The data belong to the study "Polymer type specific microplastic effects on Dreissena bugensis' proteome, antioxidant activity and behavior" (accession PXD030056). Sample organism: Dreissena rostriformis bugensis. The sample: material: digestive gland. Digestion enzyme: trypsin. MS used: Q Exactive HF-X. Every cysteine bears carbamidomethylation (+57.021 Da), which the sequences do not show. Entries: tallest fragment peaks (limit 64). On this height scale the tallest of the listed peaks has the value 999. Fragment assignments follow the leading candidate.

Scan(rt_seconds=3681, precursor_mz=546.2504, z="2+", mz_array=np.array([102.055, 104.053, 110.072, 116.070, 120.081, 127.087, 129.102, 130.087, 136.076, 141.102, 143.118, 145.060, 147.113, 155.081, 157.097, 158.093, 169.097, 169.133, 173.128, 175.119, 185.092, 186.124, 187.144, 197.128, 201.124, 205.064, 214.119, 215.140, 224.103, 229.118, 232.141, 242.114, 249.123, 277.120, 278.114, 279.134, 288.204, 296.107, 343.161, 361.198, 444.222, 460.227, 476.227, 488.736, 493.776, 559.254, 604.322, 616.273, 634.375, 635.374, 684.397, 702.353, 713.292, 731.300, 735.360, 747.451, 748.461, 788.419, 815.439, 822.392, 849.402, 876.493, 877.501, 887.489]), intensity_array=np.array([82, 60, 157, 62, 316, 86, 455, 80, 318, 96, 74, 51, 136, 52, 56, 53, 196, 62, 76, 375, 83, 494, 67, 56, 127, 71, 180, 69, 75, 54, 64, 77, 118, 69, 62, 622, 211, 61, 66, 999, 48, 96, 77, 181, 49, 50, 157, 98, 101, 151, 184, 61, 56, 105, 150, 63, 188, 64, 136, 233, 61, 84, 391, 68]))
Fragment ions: 175.119 = y1; 361.198 = y2; 476.227 = y3; 604.322 = y4; 735.360 = y5; 822.392 = y6; 460.227 = y7++; 488.736 = y8++; 616.273 = b6; 731.300 = b7; 158.093 = y1-NH3; 713.292 = b7-H2O; 145.060 = a2; 242.114 = a3; 559.254 = internal PSMKD; 104.053 = imm M
Interpretation: DGPSMKDWR, probability 99%
Formula: C46H70N14O15S | Calculated monoisotopic mass: 1090.4866 Da | Mass error: -0.3 ppm | Share of listed intensity explained: 30% | Backbone bonds with an ion: 8 of 8 | Measured neutral mass: 1090.486 Da | Termini: one end was not made by the enzyme